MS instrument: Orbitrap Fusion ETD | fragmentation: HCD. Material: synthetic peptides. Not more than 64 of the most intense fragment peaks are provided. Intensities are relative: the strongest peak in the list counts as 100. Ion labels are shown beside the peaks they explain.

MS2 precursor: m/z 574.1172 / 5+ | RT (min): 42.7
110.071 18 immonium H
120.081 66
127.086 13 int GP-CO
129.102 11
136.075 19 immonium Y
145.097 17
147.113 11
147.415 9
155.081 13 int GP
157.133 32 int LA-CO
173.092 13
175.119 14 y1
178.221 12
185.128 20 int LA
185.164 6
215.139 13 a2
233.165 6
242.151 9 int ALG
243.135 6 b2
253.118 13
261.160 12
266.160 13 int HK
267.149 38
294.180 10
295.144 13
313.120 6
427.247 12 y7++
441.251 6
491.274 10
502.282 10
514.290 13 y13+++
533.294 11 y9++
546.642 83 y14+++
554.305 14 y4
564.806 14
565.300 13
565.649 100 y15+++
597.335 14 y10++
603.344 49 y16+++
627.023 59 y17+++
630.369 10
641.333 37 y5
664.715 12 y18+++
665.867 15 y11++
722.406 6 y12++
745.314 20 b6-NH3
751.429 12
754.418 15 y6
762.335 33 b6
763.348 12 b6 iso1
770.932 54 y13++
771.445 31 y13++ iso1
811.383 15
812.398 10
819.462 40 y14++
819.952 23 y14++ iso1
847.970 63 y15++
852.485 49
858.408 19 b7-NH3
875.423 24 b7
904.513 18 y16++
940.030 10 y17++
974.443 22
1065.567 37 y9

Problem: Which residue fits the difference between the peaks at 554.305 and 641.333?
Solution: Between the peaks lies a gap of 87.028, matching serine (S), for which the residue mass is 87.032.

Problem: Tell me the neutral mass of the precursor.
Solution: The neutral mass is 2865.550 Da, from (m/z − 1.00728) × 5.

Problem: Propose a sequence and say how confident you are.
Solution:
1. LENYQNLLALGPPLHKPDVISHLER: high, 99%